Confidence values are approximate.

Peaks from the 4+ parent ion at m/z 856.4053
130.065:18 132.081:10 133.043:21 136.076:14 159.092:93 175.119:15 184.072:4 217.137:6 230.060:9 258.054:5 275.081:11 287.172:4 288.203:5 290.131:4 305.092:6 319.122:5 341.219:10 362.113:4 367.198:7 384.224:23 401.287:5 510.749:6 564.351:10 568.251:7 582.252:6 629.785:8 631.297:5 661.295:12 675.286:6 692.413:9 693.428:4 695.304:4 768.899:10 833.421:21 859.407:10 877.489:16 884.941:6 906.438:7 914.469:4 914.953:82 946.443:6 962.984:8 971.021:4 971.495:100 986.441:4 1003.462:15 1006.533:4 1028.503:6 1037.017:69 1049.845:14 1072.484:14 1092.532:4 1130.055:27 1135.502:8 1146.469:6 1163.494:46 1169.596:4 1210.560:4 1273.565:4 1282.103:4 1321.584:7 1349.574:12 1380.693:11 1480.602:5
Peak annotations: 175.119 (y1), 288.203 (y2), 401.287 (y3), 564.351 (y4), 692.413 (y5), 877.489 (y7), 1006.533 (y8), 1169.596 (y9), 1380.693 (y11), 768.899 (y12^2), 833.421 (y13^2), 914.953 (y14^2), 971.495 (y15^2), 1037.017 (y16^2), 1130.055 (y17^2), 1282.103 (y20^2), 1049.845 (y25^3), 275.081 (b2), 362.113 (b3), 631.297 (b5), 859.407 (b7), 946.443 (b8), 1003.462 (b9), 1163.494 (b10), 582.252 (b10^2), 1349.574 (b11), 675.286 (b11^2), 1480.602 (b12), 906.438 (y14-17^2), 962.984 (y15-17^2), 1028.503 (y16-17^2), 258.054 (b2-17), 986.441 (b9-17), 1146.469 (b10-17), 133.043 (a1), 1135.502 (a10), 1321.584 (a11), 305.092 (internal-SGC(cam)), 136.076 (imm Y), 159.092 (imm W)
Top hit: C(cam)NSIRVESGC(cam)WMLYERPNYQ(deam)GQQYLLR selected as M+1
Confidence: 85%
Alternative assignments: C(cam)NSIRVESGC(cam)WMLYERPN(deam)YQGQQYLLR selected as M+1, 5%
Formula: C148H225N43O45S3; Share of listed intensity explained: 80%; Source protein: Gamma-crystallin C (CRYGC, P07315); Residues whose order the peaks leave open: C1-N2, I4-R5, V6-E7, P17-N18, G21-Q22

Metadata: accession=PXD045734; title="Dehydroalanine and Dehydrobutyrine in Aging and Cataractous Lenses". Sampled organism(s): Homo sapiens. Conditions of this sample: material: lens fiber cells; extract: urea-soluble fraction; lens region: inner nucleus. For digestion, trypsin was used. Fragmentation: HCD; instrument: Q Exactive.